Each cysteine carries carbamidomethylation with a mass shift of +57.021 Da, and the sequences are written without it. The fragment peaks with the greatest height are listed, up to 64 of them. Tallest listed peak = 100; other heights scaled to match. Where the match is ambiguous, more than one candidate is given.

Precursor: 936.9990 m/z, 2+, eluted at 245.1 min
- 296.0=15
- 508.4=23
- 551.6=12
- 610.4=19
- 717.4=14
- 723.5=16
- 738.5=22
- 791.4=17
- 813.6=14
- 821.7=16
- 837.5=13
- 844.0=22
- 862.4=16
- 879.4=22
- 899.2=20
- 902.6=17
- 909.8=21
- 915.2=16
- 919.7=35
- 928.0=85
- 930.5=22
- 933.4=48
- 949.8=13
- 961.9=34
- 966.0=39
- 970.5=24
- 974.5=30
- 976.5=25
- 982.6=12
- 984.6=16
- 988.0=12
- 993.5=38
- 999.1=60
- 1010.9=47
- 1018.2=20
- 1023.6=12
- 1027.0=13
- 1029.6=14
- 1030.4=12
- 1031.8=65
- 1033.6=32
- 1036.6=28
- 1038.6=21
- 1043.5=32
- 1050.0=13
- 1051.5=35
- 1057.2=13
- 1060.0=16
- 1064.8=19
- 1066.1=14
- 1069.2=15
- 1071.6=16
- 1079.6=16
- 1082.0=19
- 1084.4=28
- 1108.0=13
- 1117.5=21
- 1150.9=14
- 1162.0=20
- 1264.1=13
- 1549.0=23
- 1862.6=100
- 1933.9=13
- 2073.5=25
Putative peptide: LIGGVAVINVGAATETEMK, fairly confident
Theoretical neutral mass: 1872.0026 Da; Mass error: -10.2 ppm; Protein: Chaperonin GroEL (groL, A0A975BVW0); Location: 371-389; Species: Desulfonema magnum
Identified fragments: 508.4 -> y4 | 610.4 -> b7 | 717.4 -> y14 2+ | 723.5 -> b8 | 738.5 -> y6 | 791.4 -> y7-H2O | 837.5 -> b9 | 919.7 -> b10-NH3 | 928.0 -> prec-H2O 2+ | 993.5 -> b11 | 1036.6 -> y10 | 1064.8 -> b12 | 1150.9 -> y11

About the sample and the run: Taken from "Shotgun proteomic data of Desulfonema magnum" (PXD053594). organism=Desulfonema magnum str. Montpellier. Experimental condition: material: cells; medium: succinate; extract: whole-cell lysate, in-solution tryptic digest (shotgun). The proteins had been digested by trypsin. Recorded on Bruker Daltonics amaZon series. Fragment tolerance: 0.5 m/z.